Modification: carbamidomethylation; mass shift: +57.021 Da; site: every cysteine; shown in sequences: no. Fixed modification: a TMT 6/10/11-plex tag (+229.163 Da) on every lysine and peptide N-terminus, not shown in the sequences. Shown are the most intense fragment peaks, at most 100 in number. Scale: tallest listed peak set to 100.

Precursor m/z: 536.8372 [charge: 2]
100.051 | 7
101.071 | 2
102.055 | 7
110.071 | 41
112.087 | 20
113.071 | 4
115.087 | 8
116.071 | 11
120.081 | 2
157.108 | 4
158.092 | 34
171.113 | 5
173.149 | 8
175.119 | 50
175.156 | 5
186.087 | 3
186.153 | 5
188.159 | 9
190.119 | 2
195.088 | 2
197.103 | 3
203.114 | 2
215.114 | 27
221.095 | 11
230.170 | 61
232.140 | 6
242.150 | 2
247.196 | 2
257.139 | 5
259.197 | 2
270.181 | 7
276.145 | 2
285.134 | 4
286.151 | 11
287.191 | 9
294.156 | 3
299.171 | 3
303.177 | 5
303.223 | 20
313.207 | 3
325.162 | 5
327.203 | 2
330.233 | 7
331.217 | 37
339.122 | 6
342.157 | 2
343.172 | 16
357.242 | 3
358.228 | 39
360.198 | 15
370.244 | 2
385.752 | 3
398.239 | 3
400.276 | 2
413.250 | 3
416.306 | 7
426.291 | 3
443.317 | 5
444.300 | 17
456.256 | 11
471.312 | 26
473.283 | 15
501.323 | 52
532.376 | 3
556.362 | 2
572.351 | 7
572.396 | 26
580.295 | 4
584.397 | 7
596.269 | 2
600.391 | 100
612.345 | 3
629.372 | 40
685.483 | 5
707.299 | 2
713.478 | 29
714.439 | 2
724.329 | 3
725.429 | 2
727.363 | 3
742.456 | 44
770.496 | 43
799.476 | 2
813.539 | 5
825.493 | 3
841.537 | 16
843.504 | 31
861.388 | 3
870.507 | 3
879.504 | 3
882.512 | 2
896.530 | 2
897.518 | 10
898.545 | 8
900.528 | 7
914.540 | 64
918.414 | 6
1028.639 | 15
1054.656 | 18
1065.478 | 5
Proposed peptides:
1. TLGVIGAGR | 99%
Chemical formula: C44[13C]4H86N13[15N]O13 | Theoretical neutral mass: 1071.6603 Da | Precursor mass error: -0.5 ppm | Cleavages seen: 8 of 8 | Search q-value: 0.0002 | Neutral mass: 1071.660 Da | Stretches of unproven order: none
What each peak is: 600.391 [b4], 230.170 [intact tag], 501.323 [b3], 175.119 [y1], 742.456 [y8], 770.496 [b6], 629.372 [y7], 331.217 [b1], 158.092 [y1-NH3], 713.478 [b5], 215.114 [y2-NH3], 572.396 [a4], 112.087 [immonium R-NH3], 303.223 [a1], 444.300 [b2], 343.172 [y4-NH3], 841.537 [b7], 360.198 [y4], 473.283 [y5], 456.256 [y5-NH3], 286.151 [y3-NH3], 416.306 [a2], 270.181 [int(LGV)], 572.351 [y6], 232.140 [y2], 813.539 [a7], 303.177 [y3], 171.113 [int(LG)], 685.483 [a5], 157.108 [y1-H2O], 426.291 [b2-H2O], 186.087 [int(GAG)], 612.345 [y7-NH3], 299.171 [int(IGAG)], 327.203 [int(GVIG)], 725.429 [y8-NH3], 242.150 [int(IGA)]

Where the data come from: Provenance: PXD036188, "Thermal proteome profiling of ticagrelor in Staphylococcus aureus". The sample is from Staphylococcus aureus. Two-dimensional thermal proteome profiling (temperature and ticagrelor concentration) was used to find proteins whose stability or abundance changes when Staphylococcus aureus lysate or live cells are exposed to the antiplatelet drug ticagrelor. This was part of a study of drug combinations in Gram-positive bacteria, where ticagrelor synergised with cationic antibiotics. The protein sample was treated with trypsin for digestion. Spectra were acquired on Q Exactive.